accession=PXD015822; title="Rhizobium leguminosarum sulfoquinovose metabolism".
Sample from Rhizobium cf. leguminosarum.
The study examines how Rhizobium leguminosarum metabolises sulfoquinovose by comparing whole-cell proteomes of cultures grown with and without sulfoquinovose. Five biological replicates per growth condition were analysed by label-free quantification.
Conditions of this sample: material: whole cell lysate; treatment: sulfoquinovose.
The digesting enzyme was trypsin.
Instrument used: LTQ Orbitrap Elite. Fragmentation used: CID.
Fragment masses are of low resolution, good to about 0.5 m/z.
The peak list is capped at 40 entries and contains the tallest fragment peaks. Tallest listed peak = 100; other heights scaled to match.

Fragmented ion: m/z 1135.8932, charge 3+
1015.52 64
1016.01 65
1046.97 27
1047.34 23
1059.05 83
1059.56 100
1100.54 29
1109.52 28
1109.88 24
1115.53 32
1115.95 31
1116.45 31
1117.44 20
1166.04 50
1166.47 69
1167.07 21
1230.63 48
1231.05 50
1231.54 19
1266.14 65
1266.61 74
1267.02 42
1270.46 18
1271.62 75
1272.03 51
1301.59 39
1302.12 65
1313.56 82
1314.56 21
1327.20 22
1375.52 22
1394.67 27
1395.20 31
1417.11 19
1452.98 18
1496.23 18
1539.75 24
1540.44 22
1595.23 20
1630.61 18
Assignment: IDWSAYQPVKPQFFGTQVFEDYDLAELAK
How sure: 0.90
Calculated mass: 3404.6605 Da
Precursor error: -0.8 ppm
Explained intensity: 28%
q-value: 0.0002
From protein: Methionine synthase (metH, A0A7Y2R5W2)
Location: 934-962
Precursor neutral mass: 3404.658 Da
Order not fixed by the main ion series: I1-W3, Y6-Q7, P8-K10, P11-V18, E20-L27
Fragment ions:
1046.97 b18²⁺
1100.54 y19-H2O²⁺
1109.52 y19²⁺
1166.47 y10
1271.62 y22²⁺
1313.56 y11
1314.56 y11 13C
1394.67 y12-H2O
1417.11 y24²⁺
1452.98 y25²⁺
1496.23 y26²⁺
1595.23 b27²⁺
1630.61 b28²⁺